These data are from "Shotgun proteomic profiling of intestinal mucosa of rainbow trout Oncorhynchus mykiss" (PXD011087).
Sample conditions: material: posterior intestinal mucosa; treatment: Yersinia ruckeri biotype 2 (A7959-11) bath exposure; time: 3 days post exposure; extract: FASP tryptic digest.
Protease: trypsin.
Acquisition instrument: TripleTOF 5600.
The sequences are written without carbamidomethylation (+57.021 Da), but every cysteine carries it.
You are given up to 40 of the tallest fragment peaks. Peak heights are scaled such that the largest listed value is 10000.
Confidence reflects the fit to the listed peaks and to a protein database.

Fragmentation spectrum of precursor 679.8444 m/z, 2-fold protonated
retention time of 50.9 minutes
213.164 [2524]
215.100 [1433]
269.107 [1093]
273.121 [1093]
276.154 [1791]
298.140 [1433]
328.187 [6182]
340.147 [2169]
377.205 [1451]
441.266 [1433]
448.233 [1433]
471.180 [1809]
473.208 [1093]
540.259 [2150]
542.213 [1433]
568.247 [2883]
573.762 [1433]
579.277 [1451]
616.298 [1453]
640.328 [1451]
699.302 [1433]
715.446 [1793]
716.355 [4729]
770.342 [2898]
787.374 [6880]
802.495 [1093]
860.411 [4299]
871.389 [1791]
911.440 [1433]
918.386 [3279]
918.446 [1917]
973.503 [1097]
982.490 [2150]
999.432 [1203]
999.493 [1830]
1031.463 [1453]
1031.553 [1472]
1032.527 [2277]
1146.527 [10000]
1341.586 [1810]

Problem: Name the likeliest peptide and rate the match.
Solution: {"VIDLMAHMATKE": "99%"}

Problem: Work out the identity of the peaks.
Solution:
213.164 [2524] b(2)
215.100 [1433] ?
269.107 [1093] HM internal
273.121 [1093] ?
276.154 [1791] y(2)
298.140 [1433] ?
328.187 [6182] b(3)
340.147 [2169] ?
377.205 [1451] y(3)
441.266 [1433] b(4)
448.233 [1433] y(4)
471.180 [1809] MAHM internal
473.208 [1093] ?
540.259 [2150] ?
542.213 [1433] ?
568.247 [2883] ?
573.762 [1433] y(10)^2
579.277 [1451] y(5)
616.298 [1453] ?
640.328 [1451] ?
699.302 [1433] y(6)-NH3
715.446 [1793] ?
716.355 [4729] ?
770.342 [2898] y(7)-NH3
787.374 [6880] y(7)
802.495 [1093] ?
860.411 [4299] ?
871.389 [1791] ?
911.440 [1433] b(8)
918.386 [3279] ?
918.446 [1917] ?
973.503 [1097] ?
982.490 [2150] b(9)
999.432 [1203] ?
999.493 [1830] ?
1031.463 [1453] ?
1031.553 [1472] ?
1032.527 [2277] ?
1146.527 [10000] y(10)
1341.586 [1810] ?

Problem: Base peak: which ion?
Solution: m/z 1146.527 is y(10): the last 10 residues (DLMAHMATKE), charge 1+.

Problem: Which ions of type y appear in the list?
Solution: y2, y3, y4, y5, y7 and y10.

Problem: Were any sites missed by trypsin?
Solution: Missed cleavage count: 1; located after K11.

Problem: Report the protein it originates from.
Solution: Glyceraldehyde-3-phosphate dehydrogenase (LOC100329212, A0A8C7SAL4), residues 326 to 337 (not unique: other genes encoding it, 7).